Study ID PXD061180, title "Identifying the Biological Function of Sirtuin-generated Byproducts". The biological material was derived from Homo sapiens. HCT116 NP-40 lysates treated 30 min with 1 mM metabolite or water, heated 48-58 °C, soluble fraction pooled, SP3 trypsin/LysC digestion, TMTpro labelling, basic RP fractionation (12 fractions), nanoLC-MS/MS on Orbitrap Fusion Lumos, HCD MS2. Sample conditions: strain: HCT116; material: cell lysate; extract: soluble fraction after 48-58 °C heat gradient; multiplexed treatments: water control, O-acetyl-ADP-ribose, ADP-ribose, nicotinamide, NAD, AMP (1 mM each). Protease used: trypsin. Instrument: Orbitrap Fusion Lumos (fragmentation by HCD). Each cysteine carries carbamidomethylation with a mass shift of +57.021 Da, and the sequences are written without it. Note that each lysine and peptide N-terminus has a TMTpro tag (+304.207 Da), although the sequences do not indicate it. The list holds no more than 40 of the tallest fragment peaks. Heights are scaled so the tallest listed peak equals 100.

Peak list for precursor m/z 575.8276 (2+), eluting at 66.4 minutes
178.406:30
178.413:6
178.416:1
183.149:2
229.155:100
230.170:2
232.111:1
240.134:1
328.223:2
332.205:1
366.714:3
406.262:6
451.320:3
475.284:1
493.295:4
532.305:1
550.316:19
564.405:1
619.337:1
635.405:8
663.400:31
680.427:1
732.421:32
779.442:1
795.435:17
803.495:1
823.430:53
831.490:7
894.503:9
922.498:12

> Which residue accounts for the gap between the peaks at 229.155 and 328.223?
Delta = 99.068; match: valine (V) (residue mass 99.068).

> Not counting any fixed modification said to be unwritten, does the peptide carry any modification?
No modification to report.

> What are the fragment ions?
{"229.155": "y2+ +PL", "328.223": "y3+ +V", "406.262": "b1+ +T", "493.295": "b2+ +S", "550.316": "b3+ +G", "663.400": "b4+ +L", "823.430": "b5+ +C", "922.498": "b6+ +V", "475.284": "b2-H2O+", "532.305": "b3-H2O+", "635.405": "a4+", "795.435": "a5+", "894.503": "a6+"}

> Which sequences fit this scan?
TSGLCVPL
How sure: almost certain, 99%
Competing matches: none